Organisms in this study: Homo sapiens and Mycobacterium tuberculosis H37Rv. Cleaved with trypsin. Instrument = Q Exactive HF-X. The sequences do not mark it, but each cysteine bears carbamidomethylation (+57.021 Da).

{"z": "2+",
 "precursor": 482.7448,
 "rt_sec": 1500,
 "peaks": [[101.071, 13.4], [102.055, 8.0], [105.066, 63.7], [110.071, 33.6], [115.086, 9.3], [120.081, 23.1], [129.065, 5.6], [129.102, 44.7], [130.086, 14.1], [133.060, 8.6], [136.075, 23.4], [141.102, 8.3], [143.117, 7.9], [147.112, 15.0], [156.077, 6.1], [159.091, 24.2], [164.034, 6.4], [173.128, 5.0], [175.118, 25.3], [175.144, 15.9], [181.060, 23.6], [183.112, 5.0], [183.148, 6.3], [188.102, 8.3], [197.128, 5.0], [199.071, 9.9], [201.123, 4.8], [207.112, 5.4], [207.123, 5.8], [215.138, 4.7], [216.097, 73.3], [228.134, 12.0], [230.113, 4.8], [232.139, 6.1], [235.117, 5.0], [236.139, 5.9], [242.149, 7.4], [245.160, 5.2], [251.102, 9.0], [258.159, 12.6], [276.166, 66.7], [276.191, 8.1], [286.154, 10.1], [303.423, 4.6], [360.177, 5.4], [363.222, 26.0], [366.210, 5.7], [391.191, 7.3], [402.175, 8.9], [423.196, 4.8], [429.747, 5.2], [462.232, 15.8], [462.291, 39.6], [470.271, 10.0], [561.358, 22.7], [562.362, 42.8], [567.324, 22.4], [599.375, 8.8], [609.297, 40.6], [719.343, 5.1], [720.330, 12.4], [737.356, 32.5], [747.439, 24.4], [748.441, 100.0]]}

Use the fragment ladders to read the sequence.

At charge 2+, a precursor m/z of 482.7448 gives a neutral mass of 963.475 Da.

y fragments, read from the C-terminus, starting with one water and one proton (19.018):
y1 175.118: +156.100 = R
y2 276.166: +101.048 = T
y3 391.191: +115.025 = D
y4 462.232: +71.041 = A
y5 609.297: +147.065 = F
y6 737.356: +128.059 = Q
Subtract the last y ion from the whole peptide (MH+): 227.13 = a gap that may be A + R, or L/I + N, or Q + V (this step gives no order)

Putting the steps together: (227.13 Da)QFADTR. This is not a full sequence.

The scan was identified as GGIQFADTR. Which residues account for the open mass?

- GGI: calculated 227.127, observed 227.13
Calculated mass 963.477 Da; observed 963.475 Da.

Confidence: 99%
Identified fragments: {"175.118": "y1", "276.166": "y2", "391.191": "y3", "462.232": "y4", "609.297": "y5", "737.356": "y6", "228.134": "b3", "258.159": "y2-H2O", "719.343": "y6-H2O", "720.330": "y6-NH3", "360.177": "y6-H2O^2+", "101.071": "imm Q", "120.081": "imm F"}